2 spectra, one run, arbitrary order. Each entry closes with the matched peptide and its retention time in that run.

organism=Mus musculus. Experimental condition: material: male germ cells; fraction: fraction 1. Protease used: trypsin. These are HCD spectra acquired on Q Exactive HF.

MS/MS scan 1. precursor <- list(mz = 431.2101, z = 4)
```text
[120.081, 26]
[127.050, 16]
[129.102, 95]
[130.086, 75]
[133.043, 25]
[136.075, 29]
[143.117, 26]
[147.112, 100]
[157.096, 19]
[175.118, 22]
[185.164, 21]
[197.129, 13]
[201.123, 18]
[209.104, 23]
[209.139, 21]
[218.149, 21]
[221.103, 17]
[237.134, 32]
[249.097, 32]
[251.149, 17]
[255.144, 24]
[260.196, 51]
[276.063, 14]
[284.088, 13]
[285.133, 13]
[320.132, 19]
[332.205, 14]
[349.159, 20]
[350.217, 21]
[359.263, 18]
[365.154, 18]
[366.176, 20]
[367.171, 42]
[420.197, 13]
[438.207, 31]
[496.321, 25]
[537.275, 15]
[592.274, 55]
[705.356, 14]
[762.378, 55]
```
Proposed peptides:
1. TQHAVEGDC[Carbamidomethyl]DIHVLK (prob. 0.99)
Annotated peaks:
147.112,y1
260.196,y2
359.263,y3
496.321,y4
367.171,b3
438.207,b4
537.275,b5
129.102,y1-H2O
130.086,y1-NH3
349.159,b3-H2O
420.197,b4-H2O
350.217,int. IHV
366.176,int. DIH
133.043,imm C(cam)
tR = 29.0 min

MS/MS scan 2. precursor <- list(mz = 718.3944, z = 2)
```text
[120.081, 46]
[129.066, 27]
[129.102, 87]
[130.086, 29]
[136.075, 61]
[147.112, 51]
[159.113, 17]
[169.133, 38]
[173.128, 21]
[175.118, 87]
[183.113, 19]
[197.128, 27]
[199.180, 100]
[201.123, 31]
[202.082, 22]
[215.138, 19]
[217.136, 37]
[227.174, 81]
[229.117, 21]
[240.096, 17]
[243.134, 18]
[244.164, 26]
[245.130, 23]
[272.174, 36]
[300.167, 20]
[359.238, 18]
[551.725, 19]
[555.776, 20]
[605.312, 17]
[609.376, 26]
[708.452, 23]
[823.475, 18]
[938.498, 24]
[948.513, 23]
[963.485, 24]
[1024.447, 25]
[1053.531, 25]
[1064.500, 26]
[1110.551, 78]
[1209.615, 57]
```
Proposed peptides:
1. LLVGN[Deamidated]DDVHIIAR (prob. 0.99)
Annotated peaks:
175.118,y1
359.238,y3
609.376,y5
708.452,y6
823.475,y7
938.498,y8
1053.531,y9
1110.551,y10
555.776,y10^2+
1209.615,y11
605.312,y11^2+
227.174,b2
199.180,a2
tR = 55.0 min